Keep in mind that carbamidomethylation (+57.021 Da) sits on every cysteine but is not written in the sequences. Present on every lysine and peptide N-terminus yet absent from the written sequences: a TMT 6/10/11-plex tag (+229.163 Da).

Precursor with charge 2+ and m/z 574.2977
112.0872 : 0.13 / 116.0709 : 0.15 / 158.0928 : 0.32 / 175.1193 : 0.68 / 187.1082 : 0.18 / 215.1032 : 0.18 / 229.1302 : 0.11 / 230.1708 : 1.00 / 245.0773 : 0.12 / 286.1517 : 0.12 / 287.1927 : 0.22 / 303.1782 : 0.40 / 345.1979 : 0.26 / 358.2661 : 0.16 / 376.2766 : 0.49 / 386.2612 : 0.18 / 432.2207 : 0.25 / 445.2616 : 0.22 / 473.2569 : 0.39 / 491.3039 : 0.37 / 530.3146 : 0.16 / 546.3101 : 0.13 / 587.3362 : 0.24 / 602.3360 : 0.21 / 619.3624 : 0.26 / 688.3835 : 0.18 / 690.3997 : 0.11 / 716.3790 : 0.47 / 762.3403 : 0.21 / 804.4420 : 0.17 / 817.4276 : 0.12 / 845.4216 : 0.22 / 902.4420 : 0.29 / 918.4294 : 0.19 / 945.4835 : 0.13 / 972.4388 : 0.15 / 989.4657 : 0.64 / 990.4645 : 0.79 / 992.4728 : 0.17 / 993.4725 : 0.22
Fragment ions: immonium R-17 112.0872, y1-17 158.0928, y1 175.1193, y2-17 229.1302, cleaved tag 230.1708, y3-17 286.1517, b1 287.1927, y3 303.1782, a2 358.2661, b2 386.2612, y4 432.2207, b4 530.3146, b5 587.3362, a6 688.3835, b6 716.3790, y8 762.3403, a7 817.4276, b7 845.4216, b8 902.4420
Top hit: GVSGGEEGAR
Certainty: almost certain, 99%
Other candidates: none in contention
Modifications: only the fixed ones
Molecular formula: C43[13C]4H79N14[15N]O18
Mass error: -2.1 ppm
Explained intensity: 50%
Bonds covered: 8 of 9
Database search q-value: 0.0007
Source protein: 6-phosphogluconate dehydrogenase, decarboxylating 1 (GND1, P38720)
Species: Saccharomyces cerevisiae
Precursor neutral mass: 1146.581 Da
Cleavage: one end was not made by the enzyme

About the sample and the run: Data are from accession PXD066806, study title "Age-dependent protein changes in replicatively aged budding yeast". Sample species: Saccharomyces cerevisiae. Experimental condition: strain: BY4743 (diploid); material: isolated nuclei. The digesting enzyme was trypsin. Which instrument? Q Exactive.